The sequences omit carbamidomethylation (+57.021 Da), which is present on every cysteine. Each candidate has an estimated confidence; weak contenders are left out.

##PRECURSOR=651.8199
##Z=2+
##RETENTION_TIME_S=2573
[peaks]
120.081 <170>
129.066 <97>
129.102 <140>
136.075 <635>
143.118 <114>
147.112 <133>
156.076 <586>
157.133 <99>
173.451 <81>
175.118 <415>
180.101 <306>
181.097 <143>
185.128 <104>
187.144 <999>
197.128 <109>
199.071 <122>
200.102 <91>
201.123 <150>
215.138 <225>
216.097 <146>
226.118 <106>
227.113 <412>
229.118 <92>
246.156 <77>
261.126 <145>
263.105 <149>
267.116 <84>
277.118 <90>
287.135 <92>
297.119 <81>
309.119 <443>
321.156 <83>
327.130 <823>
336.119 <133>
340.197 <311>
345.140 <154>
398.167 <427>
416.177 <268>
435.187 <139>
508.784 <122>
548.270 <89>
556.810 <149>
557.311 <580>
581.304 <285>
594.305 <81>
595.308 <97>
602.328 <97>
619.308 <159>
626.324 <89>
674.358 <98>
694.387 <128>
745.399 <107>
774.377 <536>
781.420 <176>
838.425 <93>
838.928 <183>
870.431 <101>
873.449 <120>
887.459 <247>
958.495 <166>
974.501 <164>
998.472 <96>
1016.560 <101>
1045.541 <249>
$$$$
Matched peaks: 156.076 y1 +H | 227.113 y2 +A | 340.197 y3 +L | 602.328 y5 +YV | 774.377 y7 +GD | 887.459 y8 +I | 958.495 y9 +A | 345.140 b3 +ESQ | 416.177 b4 +A | 199.071 b2-18 | 327.130 b3-18 | 398.167 b4-18 | 287.135 int(SQA) | 336.119 int(GDY) | 435.187 int(GDYV) | 136.075 imm Y
Likeliest peptide: ESQAIGDYVLAH
How sure: confident
Elemental formula: C57H87N15O20 | Monoisotopic mass: 1301.6252 Da | Precursor error: +0.1 ppm | Bond coverage: 7 of 11 | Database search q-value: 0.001 | Source protein: AMP nucleosidase (amn, P0AE13) | Protein positions: 311-322 | Measured neutral mass: 1301.625 Da | Cleavage: one end was not made by the enzyme | Order taken from the database: E1-Q3, G6-D7, Y8-V9

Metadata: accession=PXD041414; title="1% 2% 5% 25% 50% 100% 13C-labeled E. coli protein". Sample from Escherichia coli. Escherichia coli was grown in M9 medium with glucose at several 13C atom abundances (natural abundance up to 99%) to provide partially labelled proteomes for developing and testing Aerith, a software tool that simulates and visualises isotopic envelopes of labelled peptides and metabolites. A few 50% runs were re-acquired with different precursor isolation windows. Recorded for this sample: material: cells; medium: M9 minimal medium with glucose; extract: TCA-acetone protein extract, FASP tryptic digest; treatment: 13C-glucose labelling; dose: 5% 13C atom abundance. The proteins had been digested by trypsin. The peptide ions were fragmented by HCD; the mass spectrometer was Orbitrap Fusion.